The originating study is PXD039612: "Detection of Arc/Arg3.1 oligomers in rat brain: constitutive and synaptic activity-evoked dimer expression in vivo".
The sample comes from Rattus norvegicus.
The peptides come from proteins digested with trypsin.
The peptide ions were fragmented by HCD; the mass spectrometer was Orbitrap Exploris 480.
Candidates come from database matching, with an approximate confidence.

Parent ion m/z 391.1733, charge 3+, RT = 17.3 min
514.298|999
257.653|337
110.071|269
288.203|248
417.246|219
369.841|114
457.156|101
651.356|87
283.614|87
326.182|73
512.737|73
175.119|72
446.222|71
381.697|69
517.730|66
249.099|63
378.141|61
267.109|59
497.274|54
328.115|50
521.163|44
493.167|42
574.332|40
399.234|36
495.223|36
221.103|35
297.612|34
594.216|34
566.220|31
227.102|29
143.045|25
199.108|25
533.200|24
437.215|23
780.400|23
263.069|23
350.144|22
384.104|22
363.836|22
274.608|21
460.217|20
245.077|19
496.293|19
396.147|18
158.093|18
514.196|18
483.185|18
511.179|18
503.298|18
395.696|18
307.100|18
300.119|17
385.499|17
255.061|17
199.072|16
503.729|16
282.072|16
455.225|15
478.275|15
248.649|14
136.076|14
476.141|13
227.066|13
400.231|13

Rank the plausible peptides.
M(ox)DEEHPELR
ID confidence: 0.99

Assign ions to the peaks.
y1 = 175.119, y2 = 288.203, y3 = 417.246, y4 = 514.298, y4++ = 257.653, y5 = 651.356, y5++ = 326.182, y6 = 780.400, y7++ = 455.225, y8++ = 512.737, b2 = 263.069, b6++ = 378.141, y1-NH3 = 158.093, y3-H2O = 399.234, y4-H2O = 496.293, y4-NH3 = 497.274, y4-H2O++ = 248.649, y6-H2O++ = 381.697, y7-H2O++ = 446.222, y8-H2O++ = 503.729, b2-CH4SO = 199.072, b3-CH4SO = 328.115, b4-CH4SO = 457.156, b5-CH4SO = 594.216, parent-CH4SO+++ = 369.841, parent-NH3+++ = 385.499, int(PE-CO) = 199.108, int(DE-H2O) = 227.066, int(PE) = 227.102, int(DE) = 245.077, int(EH-H2O) = 249.099, int(EH) = 267.109, int(DEEH) = 511.179, imm H = 110.071

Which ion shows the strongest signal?
The ion y4 accounts for m/z 514.298: the last 4 residues (PELR), charge 1+.

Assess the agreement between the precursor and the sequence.
The calculated m/z equals 391.1731; accordingly, the error equals +0.5 ppm.

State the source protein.
Secernin-1 (Scrn1, Q6AY84), residues 197 to 205.